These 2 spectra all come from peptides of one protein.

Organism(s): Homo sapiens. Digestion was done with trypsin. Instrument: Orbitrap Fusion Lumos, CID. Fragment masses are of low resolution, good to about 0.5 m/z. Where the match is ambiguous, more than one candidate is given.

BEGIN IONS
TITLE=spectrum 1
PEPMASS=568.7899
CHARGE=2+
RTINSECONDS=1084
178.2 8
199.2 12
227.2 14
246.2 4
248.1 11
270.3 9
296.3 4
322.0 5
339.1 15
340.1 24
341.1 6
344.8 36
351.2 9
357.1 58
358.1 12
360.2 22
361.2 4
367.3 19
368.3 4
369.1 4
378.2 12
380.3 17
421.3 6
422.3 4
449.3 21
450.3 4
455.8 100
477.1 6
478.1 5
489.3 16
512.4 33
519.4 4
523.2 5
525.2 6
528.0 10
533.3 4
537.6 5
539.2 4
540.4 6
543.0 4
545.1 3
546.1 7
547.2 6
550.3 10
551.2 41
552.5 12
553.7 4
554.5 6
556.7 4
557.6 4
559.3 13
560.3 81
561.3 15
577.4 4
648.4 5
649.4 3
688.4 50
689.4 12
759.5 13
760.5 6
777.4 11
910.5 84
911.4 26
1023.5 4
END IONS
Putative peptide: ILC[+47.9847]AKAENAR
Estimated confidence: probable, 90%
Could also be: -
Explained peaks:
  246.2 y2
  489.3 y4
  688.4 y6
  344.8 y6^2
  759.5 y7
  910.5 y8
  455.8 y8^2
  1023.5 y9
  512.4 y9^2
  227.2 b2
  378.2 b3
  449.3 b4
  577.4 b5
  648.4 b6
  777.4 b7
  559.3 b5-H2O
  199.2 a2
  421.3 a4
  360.2 y3 or b3-H2O
  380.3 y7^2 or b7-H2O^2
  450.3 b4 iso1
  689.4 y6 iso1
  911.4 y8 iso1

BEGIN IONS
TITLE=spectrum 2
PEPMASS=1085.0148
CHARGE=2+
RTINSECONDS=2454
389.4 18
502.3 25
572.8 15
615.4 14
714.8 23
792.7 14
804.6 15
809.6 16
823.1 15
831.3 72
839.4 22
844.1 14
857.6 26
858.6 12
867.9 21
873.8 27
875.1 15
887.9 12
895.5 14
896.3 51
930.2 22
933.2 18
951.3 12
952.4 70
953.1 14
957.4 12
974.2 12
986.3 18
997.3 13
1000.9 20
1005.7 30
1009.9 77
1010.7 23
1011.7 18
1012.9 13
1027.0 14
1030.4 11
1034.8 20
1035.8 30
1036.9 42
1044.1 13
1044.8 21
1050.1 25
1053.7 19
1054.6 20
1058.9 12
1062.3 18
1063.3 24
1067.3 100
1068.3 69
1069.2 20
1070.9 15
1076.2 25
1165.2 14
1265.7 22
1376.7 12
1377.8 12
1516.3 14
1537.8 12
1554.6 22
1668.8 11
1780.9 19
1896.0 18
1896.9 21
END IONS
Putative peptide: C[+47.9847]DLERQNQEYQVLLDVR
Estimated confidence: probable, 90%
Could also be: -
Explained peaks:
  389.4 y3
  502.3 y4
  615.4 y5
  1005.7 y8
  1376.7 y11
  831.3 y13^2
  895.5 y14^2
  952.4 y15^2
  1009.9 y16^2
  1554.6 b12
  1780.9 b14
  1896.0 b15
  1537.8 b12-NH3
  1076.2 precursor-H2O^2
  1377.8 y11 iso1
  1896.9 b15 iso1

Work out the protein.
Keratin, type I cuticular Ha4 (KRT34, O76011).

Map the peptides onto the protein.
ILCAKAENAR (117-126), CDLERQNQEYQVLLDVR (330-346).

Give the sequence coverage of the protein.
Covered residues: 27/394 (7%).